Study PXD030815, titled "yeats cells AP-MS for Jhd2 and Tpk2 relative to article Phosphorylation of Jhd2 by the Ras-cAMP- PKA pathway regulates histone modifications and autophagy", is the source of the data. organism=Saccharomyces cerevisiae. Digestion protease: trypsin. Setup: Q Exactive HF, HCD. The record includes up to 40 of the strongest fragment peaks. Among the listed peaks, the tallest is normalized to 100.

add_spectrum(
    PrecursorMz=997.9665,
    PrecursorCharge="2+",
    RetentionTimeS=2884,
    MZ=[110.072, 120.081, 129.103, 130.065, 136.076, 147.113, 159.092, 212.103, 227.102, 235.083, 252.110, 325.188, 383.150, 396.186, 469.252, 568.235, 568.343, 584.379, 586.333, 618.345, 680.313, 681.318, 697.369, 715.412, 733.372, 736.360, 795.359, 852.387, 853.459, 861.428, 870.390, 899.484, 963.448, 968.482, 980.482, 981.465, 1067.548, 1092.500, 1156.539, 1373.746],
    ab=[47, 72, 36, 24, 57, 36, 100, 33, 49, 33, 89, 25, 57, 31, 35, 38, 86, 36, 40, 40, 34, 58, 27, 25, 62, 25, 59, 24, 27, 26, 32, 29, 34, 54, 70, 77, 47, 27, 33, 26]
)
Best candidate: NHMIETGAEYIMELTDK
Estimated probability: 0.70
Next best: another sequence or form (prob. 0.30)
Labelled peaks: 110.072 is H immonium; 129.103 is y(1)-H2O; 136.076 is Y immonium; 147.113 is y(1); 235.083 is b(2)-NH3; 252.110 is b(2); 383.150 is b(3); 736.360 is y(6)